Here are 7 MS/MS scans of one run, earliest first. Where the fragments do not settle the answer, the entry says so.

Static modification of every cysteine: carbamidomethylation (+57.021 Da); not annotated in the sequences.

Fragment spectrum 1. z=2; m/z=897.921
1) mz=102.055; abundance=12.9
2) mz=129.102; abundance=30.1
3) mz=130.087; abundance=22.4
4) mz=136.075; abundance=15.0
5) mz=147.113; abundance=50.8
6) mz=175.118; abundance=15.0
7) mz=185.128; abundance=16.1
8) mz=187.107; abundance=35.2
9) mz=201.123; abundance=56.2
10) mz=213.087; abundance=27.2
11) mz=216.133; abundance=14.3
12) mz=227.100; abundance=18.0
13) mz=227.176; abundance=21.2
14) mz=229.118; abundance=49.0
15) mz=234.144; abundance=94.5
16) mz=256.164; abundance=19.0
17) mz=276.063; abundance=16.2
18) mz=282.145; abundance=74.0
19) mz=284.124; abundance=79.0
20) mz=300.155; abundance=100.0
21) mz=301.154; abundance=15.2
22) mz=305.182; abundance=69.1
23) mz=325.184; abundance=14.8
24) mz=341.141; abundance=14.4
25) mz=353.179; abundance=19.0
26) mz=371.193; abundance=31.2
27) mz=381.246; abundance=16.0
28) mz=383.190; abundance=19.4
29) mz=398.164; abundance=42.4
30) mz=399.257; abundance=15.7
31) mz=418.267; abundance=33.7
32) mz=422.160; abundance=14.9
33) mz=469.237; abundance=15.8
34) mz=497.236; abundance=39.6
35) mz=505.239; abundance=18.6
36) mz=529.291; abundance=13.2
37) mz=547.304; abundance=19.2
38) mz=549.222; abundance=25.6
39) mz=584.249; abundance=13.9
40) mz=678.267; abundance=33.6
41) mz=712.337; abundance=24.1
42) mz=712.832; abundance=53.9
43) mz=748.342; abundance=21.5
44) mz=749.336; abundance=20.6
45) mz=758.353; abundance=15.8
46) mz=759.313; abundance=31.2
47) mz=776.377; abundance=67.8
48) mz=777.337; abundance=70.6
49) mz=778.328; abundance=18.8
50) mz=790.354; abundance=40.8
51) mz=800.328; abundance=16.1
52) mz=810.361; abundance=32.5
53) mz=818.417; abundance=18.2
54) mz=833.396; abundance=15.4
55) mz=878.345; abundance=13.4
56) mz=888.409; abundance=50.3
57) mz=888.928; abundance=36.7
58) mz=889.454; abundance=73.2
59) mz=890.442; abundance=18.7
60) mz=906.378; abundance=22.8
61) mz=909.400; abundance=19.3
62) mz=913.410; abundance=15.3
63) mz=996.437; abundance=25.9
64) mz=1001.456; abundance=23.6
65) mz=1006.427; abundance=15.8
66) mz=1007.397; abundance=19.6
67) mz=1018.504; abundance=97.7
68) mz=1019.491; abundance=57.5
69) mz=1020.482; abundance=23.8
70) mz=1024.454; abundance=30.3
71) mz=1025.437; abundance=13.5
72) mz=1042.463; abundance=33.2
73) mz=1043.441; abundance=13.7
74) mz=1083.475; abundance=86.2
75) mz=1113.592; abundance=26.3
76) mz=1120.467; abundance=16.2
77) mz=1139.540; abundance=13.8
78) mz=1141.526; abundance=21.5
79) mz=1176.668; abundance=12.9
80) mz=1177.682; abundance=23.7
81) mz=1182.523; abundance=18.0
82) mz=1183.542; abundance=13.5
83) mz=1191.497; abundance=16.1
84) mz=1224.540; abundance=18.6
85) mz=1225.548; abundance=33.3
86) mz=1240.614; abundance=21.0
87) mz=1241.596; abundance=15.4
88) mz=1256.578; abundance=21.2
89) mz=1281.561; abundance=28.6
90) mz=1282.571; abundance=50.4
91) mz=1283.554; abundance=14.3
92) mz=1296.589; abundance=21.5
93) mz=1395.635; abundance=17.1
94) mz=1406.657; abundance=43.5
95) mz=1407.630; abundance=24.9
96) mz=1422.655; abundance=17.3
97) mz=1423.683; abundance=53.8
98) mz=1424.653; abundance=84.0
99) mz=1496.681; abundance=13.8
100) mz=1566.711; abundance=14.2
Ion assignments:
b3	300.155
y2	234.144
y13	1424.653
internal-PAD	284.124
b3-H2O	282.145
y8	889.454
y3	305.182
y7	776.377
a2	201.123
y13++	712.832
y1	147.113
b2	229.118
y13-H2O	1406.657
precursor-H2O++	888.928
y4	418.267
y9	1042.463
b4	371.193
y9-H2O	1024.454
y1-H2O	129.102
y13-NH3	1407.630
b10-H2O	1001.456
b9	906.378
y1-NH3	130.087
y10	1141.526
y14++	748.342
y11	1256.578
internal-PADV	383.190
y5	547.304
b4-H2O	353.179
internal-LA	185.128
y7-H2O	758.353
y16++	833.396
y2-H2O	216.133
y15	1566.711
y9-NH3	1025.437
y5-H2O	529.291
a1	102.055
Candidates, best first: {"EVAAPADVEINDELASK plus an aluminium ion in place of three protons (+23.958 Da), site not determined": "90%"}

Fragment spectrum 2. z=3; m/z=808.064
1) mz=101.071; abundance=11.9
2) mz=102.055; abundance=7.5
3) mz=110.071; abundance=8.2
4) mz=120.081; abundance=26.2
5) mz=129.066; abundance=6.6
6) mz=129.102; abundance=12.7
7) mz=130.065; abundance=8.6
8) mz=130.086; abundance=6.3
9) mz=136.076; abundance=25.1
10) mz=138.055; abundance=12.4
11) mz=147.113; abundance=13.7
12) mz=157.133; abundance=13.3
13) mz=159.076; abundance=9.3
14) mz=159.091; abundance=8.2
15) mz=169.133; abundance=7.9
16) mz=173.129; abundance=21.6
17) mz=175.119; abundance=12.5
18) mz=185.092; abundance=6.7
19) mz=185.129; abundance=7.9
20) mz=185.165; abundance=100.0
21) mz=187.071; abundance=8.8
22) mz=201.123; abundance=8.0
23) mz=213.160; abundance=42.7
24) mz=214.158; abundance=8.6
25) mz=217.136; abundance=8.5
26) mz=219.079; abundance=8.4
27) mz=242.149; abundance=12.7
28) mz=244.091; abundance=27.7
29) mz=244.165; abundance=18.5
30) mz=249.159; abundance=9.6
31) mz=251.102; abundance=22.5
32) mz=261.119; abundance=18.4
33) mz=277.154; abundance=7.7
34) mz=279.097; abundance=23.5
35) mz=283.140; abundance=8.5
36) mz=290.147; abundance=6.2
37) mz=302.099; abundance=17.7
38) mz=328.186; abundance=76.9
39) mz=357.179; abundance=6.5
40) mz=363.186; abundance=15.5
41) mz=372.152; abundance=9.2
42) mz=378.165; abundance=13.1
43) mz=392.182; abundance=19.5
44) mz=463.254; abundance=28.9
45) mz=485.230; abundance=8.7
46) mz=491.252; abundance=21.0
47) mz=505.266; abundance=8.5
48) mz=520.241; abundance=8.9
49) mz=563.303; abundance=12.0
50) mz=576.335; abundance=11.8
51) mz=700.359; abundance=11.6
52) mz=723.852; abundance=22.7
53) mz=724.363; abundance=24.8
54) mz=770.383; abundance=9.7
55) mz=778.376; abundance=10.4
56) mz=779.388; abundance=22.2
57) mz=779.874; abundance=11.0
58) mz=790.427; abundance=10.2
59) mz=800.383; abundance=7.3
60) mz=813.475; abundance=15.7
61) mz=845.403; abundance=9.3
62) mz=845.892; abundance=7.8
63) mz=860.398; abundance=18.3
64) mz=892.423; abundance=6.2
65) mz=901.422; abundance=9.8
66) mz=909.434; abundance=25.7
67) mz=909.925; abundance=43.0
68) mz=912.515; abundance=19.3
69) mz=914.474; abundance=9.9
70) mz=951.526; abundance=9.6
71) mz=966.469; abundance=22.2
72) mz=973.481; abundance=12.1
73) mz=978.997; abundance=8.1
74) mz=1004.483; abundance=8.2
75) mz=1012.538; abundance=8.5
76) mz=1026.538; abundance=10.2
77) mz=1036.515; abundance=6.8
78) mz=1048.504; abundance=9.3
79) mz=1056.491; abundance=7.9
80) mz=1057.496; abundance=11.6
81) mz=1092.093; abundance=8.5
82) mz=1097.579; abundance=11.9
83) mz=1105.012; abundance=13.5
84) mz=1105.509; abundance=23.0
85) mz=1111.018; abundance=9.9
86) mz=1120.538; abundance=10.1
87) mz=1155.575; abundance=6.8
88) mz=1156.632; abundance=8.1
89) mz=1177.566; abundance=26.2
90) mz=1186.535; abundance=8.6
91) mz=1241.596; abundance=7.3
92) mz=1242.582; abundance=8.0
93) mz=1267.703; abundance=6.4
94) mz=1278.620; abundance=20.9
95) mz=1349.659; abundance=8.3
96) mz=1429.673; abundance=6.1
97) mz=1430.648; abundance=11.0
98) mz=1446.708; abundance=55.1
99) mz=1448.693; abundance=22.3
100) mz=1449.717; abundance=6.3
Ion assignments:
a2	185.165
b3	328.186
y13	1446.708
b2	213.160
a4	463.254
internal-DQ	244.091
Imm-F	120.081
y10	1177.566
y17++	909.434
Imm-Y	136.076
internal-DY	279.097
y20++ isotope	1105.509
y13++	723.852
internal-DY-CO	251.102
b14	1448.693
y14-NH3++	779.388
internal-SL-CO	173.129
b4	491.252
y11	1278.620
internal-DYL	392.182
y7	860.398
y3	363.186
y1	147.113
y20++	1105.012
internal-VDY	378.165
internal-LGA	242.149
y1-H2O	129.102
y8	973.481
y5	563.303
Imm-Q	101.071
y6	700.359
y9	1120.538
internal-YL-CO	249.159
internal-TG	159.076
y15++	845.403
internal-GADQ	372.152
internal-AD	187.071
y12	1349.659
Imm-H	110.071
internal-SL	201.123
internal-YL	277.154
Imm-E	102.055
internal-GA	129.066
internal-LGAD	357.179
y1-NH3	130.086
y13-NH3	1429.673
Candidates, best first: {"LVDYLGADQPATGFICHSLSEK with an M+1 precursor": "85%", "LVDYLGADQ[Deamidated]PATGFICHSLSEK": "10%"}
Deamidation and a 13C precursor both add about 1 Da.

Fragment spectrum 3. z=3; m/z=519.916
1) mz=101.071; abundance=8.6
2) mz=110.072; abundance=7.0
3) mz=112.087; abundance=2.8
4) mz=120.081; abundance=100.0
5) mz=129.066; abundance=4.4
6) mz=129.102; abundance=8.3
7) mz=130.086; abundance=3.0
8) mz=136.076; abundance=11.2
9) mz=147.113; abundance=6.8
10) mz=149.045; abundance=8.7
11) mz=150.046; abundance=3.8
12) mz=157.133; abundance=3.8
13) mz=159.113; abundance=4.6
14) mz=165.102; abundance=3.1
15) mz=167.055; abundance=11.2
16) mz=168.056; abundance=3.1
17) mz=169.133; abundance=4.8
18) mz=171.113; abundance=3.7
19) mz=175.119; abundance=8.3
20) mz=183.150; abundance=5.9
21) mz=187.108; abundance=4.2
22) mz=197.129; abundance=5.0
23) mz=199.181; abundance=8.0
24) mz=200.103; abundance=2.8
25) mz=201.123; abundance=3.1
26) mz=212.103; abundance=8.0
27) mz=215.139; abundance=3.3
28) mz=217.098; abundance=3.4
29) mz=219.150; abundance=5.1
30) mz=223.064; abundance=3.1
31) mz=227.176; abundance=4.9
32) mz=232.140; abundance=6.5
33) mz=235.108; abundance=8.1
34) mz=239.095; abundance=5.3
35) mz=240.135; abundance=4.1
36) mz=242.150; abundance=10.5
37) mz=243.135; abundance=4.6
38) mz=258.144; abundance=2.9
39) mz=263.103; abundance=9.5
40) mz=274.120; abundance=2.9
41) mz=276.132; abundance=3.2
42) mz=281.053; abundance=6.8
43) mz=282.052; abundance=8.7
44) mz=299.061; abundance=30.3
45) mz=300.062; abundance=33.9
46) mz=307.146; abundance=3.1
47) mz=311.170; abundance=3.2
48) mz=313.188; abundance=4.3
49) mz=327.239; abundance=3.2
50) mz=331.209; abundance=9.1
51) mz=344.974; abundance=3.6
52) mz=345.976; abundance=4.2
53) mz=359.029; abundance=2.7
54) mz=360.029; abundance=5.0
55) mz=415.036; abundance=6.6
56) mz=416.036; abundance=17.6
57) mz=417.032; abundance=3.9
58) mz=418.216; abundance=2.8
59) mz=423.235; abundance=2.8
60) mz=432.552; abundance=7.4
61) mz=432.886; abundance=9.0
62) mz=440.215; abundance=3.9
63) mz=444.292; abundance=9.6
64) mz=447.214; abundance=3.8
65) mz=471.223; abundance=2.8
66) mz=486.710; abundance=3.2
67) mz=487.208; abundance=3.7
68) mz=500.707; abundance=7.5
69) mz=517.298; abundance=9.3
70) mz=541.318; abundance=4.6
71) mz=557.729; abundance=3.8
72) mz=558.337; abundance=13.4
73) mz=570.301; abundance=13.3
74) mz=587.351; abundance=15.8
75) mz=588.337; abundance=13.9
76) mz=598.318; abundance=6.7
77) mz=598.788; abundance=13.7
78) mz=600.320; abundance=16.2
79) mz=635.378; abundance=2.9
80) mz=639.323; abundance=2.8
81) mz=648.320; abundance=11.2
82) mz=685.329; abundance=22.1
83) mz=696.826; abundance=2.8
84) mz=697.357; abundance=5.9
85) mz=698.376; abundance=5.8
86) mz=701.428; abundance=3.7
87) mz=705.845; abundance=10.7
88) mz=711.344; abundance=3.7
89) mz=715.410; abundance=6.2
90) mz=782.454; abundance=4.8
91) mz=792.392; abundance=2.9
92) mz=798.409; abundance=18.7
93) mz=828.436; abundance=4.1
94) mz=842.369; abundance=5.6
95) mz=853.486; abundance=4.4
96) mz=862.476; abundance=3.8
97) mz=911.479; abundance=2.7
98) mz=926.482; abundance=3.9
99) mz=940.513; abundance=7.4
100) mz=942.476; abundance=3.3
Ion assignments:
Imm-F	120.081
y11++	598.788
y5	558.337
y12++	648.320
y13++	705.845
y4	444.292
b2	263.103
y3	331.209
y12+++ isotope	432.886
y1	175.119
a2	235.108
y12+++	432.552
y2	232.140
y8++	447.214
y12-H2O++	639.323
y13-H2O++	696.826
Imm-R-NH3	112.087
Candidates, best first: {"FDVGFVPAENLVGR, carrying a calcium ion in place of two protons (+37.947 Da) at an undetermined site": "90%"}

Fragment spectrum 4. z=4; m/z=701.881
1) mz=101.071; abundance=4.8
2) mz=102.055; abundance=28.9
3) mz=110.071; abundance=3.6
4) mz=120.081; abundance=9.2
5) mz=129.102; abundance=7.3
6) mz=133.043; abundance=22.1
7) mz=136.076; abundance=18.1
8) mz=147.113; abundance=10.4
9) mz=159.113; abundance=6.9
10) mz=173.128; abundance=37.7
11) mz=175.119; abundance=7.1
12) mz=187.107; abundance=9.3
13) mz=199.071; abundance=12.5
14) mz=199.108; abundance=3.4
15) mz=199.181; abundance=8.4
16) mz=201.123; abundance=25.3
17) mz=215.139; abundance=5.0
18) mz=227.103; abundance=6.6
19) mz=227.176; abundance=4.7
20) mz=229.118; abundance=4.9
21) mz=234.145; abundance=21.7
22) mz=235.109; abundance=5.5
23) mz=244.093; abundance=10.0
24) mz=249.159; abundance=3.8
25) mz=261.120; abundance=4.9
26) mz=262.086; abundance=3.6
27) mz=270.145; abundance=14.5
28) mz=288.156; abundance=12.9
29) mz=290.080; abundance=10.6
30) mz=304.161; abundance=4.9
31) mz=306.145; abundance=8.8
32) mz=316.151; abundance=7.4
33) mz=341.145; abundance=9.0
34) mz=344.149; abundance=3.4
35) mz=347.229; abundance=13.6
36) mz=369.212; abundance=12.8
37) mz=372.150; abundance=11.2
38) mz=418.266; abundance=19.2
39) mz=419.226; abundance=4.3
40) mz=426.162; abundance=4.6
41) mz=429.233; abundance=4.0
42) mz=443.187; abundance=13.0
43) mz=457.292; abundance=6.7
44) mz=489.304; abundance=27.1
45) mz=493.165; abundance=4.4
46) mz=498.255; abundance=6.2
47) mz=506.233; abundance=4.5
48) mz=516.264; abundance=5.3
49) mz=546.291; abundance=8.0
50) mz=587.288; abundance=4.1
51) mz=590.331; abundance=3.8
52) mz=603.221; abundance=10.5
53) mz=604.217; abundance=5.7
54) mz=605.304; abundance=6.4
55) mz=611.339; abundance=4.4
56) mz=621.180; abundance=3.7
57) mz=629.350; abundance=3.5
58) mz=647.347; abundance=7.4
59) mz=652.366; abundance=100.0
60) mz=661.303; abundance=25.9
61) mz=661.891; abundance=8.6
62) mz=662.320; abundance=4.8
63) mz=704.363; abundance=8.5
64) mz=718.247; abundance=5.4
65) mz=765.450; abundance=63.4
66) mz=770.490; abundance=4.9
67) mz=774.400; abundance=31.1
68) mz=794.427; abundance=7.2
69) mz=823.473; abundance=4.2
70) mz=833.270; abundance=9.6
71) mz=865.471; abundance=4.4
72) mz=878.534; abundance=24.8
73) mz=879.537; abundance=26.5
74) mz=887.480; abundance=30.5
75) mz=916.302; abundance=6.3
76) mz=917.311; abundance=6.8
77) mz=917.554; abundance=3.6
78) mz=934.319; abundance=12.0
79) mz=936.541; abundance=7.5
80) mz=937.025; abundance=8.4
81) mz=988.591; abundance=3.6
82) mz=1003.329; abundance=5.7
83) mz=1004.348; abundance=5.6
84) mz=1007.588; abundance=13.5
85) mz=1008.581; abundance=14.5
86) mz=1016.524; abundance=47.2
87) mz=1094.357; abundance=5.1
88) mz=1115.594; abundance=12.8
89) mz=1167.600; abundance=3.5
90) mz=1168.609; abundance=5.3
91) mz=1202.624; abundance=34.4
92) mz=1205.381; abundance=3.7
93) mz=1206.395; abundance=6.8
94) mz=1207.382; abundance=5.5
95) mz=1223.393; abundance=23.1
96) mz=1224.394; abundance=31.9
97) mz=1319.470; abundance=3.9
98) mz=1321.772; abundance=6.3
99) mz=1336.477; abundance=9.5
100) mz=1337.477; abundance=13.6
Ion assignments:
Imm-E	102.055
y1	147.113
a2	187.107
Imm-F	120.081
b4-H2O	341.145
b7	704.363
y17++	937.025
y1-H2O	129.102
y4	457.292
b6	605.304
y12	1321.772
y7	770.490
b5	506.233
b6-H2O	587.288
Imm-H	110.071
y9	988.591
y8	917.554
Candidates, best first: {"VDGSFVVVGAPEN[Deamidated]PIPVHAFSIIPGRK with an M+1 precursor": "65%", "VDGSFVVVGAPENPIPVHAFSIIPGRK with an M+2 precursor": "25%"}
Deamidation and a 13C precursor both add about 1 Da.

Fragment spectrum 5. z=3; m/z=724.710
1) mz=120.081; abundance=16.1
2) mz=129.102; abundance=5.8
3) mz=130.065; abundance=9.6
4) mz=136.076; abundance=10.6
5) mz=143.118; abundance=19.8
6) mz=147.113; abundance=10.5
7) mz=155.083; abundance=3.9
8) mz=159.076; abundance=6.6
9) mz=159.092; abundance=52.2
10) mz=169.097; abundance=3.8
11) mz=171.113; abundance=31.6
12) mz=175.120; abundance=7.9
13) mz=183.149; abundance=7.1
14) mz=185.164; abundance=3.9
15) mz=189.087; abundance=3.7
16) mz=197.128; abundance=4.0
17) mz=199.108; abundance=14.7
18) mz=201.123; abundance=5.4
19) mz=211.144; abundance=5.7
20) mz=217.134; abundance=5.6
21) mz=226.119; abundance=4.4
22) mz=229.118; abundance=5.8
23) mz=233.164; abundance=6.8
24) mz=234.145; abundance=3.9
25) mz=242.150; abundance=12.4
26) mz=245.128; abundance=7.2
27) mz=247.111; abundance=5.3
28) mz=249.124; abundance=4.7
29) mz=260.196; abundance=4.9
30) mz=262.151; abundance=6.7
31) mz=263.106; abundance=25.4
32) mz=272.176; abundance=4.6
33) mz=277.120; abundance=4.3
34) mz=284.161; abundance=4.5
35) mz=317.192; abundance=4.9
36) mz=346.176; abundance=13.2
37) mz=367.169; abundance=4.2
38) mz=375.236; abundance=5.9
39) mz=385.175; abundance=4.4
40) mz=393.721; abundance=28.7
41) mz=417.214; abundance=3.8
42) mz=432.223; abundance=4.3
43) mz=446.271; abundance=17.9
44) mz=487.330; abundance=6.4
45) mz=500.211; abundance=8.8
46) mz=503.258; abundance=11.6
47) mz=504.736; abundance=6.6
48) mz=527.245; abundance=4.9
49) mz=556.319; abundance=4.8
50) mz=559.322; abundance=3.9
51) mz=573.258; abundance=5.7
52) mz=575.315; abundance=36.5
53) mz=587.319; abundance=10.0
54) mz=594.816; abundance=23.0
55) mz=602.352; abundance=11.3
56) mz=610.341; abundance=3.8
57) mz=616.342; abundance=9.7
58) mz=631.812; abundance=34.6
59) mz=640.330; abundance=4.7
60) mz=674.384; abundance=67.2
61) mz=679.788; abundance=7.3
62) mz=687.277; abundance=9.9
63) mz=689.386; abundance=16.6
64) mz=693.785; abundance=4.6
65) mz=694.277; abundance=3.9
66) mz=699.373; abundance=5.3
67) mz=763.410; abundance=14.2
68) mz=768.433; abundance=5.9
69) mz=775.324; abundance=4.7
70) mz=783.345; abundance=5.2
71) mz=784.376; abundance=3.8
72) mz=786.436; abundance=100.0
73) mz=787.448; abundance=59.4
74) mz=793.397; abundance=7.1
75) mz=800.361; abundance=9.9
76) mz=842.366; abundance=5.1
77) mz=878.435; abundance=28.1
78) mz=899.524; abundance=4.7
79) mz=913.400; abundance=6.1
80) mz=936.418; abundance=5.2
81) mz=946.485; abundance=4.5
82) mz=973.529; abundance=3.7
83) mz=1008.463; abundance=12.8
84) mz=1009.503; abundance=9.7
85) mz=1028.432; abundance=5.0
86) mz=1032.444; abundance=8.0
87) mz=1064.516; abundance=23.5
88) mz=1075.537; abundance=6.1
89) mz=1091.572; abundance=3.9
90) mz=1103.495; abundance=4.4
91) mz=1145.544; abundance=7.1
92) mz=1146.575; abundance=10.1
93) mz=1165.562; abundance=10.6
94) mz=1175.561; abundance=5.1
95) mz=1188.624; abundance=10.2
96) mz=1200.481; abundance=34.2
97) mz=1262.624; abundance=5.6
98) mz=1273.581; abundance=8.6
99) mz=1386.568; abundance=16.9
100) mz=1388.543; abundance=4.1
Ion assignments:
y8	786.436
b2	171.113
y8++	393.721
a2	143.118
y7	689.386
Imm-F	120.081
internal-PFT	346.176
b3	242.150
y6	602.352
y1	147.113
b6	587.319
internal-PLSCDN	687.277
b12	1273.581
y15++	793.397
y1-H2O	129.102
y2	260.196
internal-PSN[Deamidated]GAV	527.245
y9	899.524
a6	559.322
internal-APFT	417.214
Candidates, best first: {"GIAPFTPLSCDNLPSN[Deamidated]GAVLK": "98%"}

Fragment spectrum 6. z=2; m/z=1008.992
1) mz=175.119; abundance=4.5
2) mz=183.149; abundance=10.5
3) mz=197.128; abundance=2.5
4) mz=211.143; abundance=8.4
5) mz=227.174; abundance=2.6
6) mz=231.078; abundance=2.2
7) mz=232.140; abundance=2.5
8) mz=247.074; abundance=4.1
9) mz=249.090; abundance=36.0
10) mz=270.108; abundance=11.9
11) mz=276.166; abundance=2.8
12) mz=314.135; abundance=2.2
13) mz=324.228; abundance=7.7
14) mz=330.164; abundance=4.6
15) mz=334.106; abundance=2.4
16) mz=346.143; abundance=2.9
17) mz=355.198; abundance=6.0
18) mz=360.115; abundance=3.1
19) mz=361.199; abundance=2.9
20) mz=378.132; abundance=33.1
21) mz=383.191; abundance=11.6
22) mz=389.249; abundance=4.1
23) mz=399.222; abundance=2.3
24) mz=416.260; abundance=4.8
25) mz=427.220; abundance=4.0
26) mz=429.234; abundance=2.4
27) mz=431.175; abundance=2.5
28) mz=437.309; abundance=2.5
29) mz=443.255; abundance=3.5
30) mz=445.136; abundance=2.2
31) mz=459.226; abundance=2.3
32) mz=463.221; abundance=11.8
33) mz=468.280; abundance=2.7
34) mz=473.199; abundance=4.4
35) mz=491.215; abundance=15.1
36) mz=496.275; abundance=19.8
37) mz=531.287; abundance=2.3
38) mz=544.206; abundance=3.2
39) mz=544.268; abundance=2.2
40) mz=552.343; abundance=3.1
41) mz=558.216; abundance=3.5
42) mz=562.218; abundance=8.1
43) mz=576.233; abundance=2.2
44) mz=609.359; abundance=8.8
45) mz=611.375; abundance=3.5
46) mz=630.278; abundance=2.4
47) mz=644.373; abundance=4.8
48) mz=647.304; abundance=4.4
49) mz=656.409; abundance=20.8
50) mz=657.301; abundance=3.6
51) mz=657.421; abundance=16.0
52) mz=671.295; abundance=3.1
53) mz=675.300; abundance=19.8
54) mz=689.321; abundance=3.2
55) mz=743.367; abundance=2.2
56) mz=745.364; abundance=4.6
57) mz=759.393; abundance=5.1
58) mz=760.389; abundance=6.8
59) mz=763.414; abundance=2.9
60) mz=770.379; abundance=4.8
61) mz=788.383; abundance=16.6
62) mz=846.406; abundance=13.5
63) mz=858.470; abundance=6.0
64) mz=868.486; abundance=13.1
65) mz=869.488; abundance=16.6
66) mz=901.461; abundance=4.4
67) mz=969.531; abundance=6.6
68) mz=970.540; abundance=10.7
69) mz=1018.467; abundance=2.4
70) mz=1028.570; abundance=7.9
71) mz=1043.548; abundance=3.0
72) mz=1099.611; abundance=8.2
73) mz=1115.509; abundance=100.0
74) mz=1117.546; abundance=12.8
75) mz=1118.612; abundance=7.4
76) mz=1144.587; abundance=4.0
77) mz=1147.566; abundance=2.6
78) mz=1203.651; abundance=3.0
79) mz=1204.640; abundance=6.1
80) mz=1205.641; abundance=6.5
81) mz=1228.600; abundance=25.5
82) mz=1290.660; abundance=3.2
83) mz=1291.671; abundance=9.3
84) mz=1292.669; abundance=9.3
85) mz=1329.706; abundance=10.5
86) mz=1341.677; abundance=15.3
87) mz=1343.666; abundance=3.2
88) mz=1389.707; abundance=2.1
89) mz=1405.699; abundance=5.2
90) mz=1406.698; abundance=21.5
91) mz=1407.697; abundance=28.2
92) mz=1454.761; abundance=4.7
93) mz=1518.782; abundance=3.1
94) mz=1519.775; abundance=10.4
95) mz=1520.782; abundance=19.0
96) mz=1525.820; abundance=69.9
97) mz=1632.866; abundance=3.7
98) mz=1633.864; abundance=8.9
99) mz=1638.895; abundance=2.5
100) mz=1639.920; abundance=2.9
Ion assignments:
y10	1115.509
b14-H2O	1407.697
y11	1228.600
b6	675.300
b7	788.383
y12	1341.677
y7	846.406
internal-PGD	270.108
internal-IPGD	383.191
b5	562.218
internal-IIP	324.228
a7	760.389
b7-H2O	770.379
y13	1454.761
y6	745.364
internal-SEI	330.164
y1	175.119
a6	647.304
b8	901.461
b2	247.074
b5-H2O	544.206
y2	361.199
b3	346.143
internal-IIIP	437.309
internal-DVSE	431.175
internal-VSEI	429.234
y9	1018.467
internal-DTP	314.135
Candidates, best first: {"MDVSEIIIPGDTPGTEWR with an M+1 precursor": "99%"}

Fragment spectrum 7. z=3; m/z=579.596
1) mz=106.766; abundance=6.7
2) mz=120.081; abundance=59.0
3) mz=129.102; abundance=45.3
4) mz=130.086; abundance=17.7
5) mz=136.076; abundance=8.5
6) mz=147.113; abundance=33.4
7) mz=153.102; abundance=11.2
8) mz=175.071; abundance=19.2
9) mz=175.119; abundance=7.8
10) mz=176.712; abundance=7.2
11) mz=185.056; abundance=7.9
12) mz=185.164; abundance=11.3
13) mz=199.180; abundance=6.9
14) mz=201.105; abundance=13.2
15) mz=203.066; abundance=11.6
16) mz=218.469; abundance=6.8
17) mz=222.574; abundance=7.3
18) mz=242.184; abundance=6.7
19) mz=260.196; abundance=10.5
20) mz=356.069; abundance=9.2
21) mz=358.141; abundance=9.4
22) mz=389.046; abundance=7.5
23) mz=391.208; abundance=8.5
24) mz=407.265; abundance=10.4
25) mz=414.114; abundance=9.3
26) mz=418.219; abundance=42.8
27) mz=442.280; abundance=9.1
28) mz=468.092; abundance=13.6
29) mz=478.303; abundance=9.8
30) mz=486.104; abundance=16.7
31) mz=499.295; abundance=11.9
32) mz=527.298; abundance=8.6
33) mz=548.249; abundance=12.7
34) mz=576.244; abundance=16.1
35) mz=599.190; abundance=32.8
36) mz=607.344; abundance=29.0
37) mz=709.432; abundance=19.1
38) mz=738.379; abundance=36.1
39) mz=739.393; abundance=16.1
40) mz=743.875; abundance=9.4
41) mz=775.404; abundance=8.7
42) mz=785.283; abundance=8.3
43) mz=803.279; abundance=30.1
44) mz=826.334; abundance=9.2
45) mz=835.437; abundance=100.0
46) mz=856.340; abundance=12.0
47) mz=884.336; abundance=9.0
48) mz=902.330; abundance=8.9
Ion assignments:
y7	835.437
Imm-F	120.081
y1-H2O	129.102
y7++	418.219
y6	738.379
y1	147.113
b6	599.190
b8	803.279
y5	607.344
a2	175.071
y1-NH3	130.086
b5	486.104
internal-PMEAF	576.244
b5-H2O	468.092
b2	203.066
y2	260.196
y3	407.265
y4	478.303
internal-PME	358.141
b9-H2O	884.336
b2-H2O	185.056
y2-H2O	242.184
Candidates, best first: {"DSSGDLFGVPMEAFLK with an aluminium ion in place of three protons (+23.958 Da) (unlocalised)": "90%"}

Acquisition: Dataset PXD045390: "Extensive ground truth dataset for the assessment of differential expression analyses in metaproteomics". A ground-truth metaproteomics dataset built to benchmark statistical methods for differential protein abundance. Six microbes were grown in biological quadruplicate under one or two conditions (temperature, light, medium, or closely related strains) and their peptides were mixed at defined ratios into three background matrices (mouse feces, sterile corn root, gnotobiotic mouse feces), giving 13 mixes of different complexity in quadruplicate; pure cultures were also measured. Protease used: trypsin. Instrument: Orbitrap Exploris 480, HCD.